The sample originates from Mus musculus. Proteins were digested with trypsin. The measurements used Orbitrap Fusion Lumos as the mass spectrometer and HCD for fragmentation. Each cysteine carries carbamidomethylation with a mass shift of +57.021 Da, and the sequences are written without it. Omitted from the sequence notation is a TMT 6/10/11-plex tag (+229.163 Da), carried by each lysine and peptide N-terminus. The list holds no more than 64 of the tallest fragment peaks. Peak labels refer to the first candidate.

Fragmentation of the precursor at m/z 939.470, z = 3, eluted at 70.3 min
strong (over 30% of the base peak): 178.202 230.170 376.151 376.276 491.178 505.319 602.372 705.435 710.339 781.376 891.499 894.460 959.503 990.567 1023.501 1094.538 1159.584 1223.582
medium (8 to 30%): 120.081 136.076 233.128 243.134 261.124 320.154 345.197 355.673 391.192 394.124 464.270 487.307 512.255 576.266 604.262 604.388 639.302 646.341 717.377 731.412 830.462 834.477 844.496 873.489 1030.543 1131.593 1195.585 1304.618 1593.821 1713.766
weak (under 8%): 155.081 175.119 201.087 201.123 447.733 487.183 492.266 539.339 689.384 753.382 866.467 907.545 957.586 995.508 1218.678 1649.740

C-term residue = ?
Lysine [K].

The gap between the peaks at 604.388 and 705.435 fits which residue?
Taking the difference yields 101.047, in agreement with threonine (T), residue mass 101.048.

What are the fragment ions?
1223.582: b9 | 891.499: y6 | 491.178: internal PYDD | 781.376: b5 | 376.276: y1 | 505.319: y2 | 1159.584: b9-64 | 990.567: y7 | 230.170: tag ion | 1023.501: b7 | 1094.538: b8 | 894.460: b6 | 705.435: y4 | 710.339: b4 | 959.503: b7-64 | 376.151: internal PYD | 1030.543: b8-64 | 717.377: b5-64 | 136.076: Imm-Y | 604.388: y3 | 233.128: internal PY-28 | 830.462: b6-64 | 834.477: y5 | 639.302: b3 | 1593.821: y12 | 873.489: y6-18 | 261.124: internal PY | 646.341: b4-64 | 1195.585: a9 | 394.124: internal YDD | 120.081: Imm-F | 487.307: y2-18 | 1713.766: b13 | 604.262: internal PYDDI | 243.134: internal LE | 464.270: a2 | 345.197: b1 | 201.087: internal EA | 1218.678: y9 | 492.266: b2 | 995.508: a7 | 866.467: a6 | 201.123: internal TV | 753.382: a5

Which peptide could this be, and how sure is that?
DFM[+15.9949]AALEAEPYDDIVGETVEK (very strong, 99%)